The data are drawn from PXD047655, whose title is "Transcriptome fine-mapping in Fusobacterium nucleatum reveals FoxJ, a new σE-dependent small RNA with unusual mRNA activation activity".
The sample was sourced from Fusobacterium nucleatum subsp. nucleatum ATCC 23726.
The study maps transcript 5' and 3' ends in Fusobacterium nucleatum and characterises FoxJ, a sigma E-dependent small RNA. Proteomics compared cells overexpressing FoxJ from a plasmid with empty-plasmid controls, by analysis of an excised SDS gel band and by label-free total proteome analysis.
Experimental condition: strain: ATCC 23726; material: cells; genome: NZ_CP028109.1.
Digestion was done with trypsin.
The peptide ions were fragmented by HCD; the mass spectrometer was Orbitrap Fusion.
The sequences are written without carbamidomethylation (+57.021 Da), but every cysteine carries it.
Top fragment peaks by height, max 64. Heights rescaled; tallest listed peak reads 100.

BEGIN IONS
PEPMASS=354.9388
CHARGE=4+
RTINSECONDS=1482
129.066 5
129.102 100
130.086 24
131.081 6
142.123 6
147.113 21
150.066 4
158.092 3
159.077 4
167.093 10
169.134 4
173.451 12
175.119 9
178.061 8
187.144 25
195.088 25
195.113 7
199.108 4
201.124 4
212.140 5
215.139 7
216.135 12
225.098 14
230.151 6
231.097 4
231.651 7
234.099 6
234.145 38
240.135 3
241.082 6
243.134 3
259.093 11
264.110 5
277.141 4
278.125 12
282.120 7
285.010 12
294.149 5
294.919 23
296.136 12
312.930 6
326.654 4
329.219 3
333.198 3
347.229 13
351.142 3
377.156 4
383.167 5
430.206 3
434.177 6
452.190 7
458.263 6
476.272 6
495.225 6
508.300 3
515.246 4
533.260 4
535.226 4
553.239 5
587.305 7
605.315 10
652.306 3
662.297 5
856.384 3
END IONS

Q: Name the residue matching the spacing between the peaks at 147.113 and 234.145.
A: Peak-to-peak difference 87.032; matches serine (S), residue mass 87.032.

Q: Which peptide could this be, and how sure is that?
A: LTGHSSTKEELSK
Probability correct: 0.99

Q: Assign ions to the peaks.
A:
147.113  y1
234.145  y2
347.229  y3
476.272  y4
605.315  y5
215.139  b2
129.102  y1-H2O
130.086  y1-NH3
216.135  y2-H2O
329.219  y3-H2O
458.263  y4-H2O
587.305  y5-H2O
187.144  a2
264.110  int(GHS-H2O)
278.125  int(TGH-H2O)
282.120  int(GHS)
296.136  int(TGH)
383.167  int(TGHS)